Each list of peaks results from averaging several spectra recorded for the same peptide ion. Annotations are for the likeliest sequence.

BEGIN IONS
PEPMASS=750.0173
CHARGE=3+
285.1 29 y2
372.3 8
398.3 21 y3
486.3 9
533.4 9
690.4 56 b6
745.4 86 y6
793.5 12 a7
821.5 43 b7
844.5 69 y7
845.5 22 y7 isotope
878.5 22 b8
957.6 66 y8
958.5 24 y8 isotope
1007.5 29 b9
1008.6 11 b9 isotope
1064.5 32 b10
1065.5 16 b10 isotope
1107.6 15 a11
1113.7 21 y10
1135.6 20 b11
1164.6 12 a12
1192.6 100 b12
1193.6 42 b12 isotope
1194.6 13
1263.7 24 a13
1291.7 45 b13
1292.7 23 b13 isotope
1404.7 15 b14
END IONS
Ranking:
#1 DRDGFVMGEGAGVLVMESLEH (very strong, 99%)
Formula: C95H150N26O33S2; Calculated mass: 2247.0300 Da; Explained intensity: 96%; Bonds covered: 12 of 20

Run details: The sample was obtained from Zea mays. Dissociation method: HCD. Fragment tolerance: 0.5 m/z.